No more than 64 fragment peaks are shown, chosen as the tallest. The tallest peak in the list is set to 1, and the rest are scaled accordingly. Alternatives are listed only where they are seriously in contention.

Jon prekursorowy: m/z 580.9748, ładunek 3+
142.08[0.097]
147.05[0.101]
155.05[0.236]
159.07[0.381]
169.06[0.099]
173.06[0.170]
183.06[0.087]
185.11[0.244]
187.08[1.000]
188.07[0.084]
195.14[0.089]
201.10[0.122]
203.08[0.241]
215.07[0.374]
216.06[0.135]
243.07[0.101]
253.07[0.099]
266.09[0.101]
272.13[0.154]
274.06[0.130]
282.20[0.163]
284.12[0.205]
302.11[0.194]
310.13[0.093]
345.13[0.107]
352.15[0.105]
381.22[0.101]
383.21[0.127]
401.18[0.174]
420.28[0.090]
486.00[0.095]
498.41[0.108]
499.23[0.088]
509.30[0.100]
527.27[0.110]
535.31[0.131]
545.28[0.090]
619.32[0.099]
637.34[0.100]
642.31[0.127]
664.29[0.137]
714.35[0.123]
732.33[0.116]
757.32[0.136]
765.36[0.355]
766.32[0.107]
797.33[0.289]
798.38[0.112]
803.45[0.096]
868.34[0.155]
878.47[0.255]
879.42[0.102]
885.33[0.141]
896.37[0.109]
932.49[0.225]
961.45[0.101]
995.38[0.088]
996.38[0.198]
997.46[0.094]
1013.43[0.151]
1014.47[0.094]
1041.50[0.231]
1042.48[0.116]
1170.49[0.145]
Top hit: LSQELEYLTEDVK[Label:13C(6)15N(2)]R[Label:13C(6)15N(4)]
Match probability: 99%
Calculated monoisotopic mass: 1739.9060 Da; Error: -2.0 ppm; Backbone bonds with an ion: 10 of 13; Protein match: Nucleoprotein TPR (TPR, P12270); Position in protein: 134-147; Taxon: Homo sapiens; Precursor neutral mass: 1739.903 Da; Order taken from the database: L1-S2, Q3-E4, V12-K13
Peak annotations: y6 (765.36), y7 (878.47), y1 (185.11), y8 (1041.50), a2 (173.06), y9 (1170.49), y5 (664.29), y4 (535.31), y10++ (642.31), y6++ (383.21), b2 (201.10), y8 iso1 (1042.48), y6 iso1 (766.32), y7 iso1 (879.42), y3 (420.28), b2-H2O (183.06)

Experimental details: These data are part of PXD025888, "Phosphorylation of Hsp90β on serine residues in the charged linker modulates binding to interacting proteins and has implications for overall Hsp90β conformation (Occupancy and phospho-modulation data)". The sample material stems from Homo sapiens. Mass spectrometer used: Orbitrap Fusion. Fragment masses are of low resolution, good to about 0.5 m/z.